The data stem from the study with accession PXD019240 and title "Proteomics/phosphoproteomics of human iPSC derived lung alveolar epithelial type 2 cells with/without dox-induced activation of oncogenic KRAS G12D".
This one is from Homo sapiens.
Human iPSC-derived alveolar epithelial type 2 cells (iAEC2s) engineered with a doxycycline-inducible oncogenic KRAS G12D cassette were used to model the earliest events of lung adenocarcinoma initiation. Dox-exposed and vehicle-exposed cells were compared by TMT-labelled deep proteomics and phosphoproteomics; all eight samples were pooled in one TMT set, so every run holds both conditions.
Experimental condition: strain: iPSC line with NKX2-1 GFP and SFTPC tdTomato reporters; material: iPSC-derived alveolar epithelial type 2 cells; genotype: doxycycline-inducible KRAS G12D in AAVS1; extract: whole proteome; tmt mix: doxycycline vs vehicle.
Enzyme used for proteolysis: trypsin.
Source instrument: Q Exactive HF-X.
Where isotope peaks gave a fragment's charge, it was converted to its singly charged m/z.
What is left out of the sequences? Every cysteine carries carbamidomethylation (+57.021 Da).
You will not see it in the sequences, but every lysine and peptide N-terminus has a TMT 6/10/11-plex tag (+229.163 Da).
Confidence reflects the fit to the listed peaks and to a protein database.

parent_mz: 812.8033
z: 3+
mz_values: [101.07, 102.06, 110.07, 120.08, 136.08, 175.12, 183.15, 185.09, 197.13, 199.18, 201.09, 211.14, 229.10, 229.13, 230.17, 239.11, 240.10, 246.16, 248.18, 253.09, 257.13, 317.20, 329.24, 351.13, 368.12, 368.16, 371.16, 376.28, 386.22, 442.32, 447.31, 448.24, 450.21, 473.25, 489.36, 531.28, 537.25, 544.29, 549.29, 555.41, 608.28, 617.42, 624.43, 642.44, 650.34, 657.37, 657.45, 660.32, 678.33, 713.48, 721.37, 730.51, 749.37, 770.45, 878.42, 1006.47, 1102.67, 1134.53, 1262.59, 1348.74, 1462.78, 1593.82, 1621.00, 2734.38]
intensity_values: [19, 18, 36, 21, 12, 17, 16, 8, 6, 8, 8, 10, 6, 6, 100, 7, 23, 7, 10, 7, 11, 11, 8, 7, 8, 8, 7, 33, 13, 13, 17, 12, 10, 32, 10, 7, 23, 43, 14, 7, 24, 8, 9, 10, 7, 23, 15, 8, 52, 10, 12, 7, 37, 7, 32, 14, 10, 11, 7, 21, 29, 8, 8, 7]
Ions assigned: 101.07 is Imm-Q; 102.06 is Imm-E; 230.17 is cleaved tag; 317.20 is b(1); 376.28 is y(1); 489.36 is y(2); 617.42 is y(3); 713.48 is y(4)-NH3; 730.51 is y(4); 1102.67 is b(5); 1348.74 is b(7); 1462.78 is b(8); 1593.82 is b(9)
Match: SKLWEMDNMLIQIK (confidence 90%)
Elemental formula: C102[13C]12H189N22[15N]3O28S2
Monoisotopic mass: 2435.3889 Da
Precursor error: -0.3 ppm
Explained intensity: 28%
Backbone bonds with an ion: 9 of 13
Order not shown by the fragments: K2-E5, M6-D7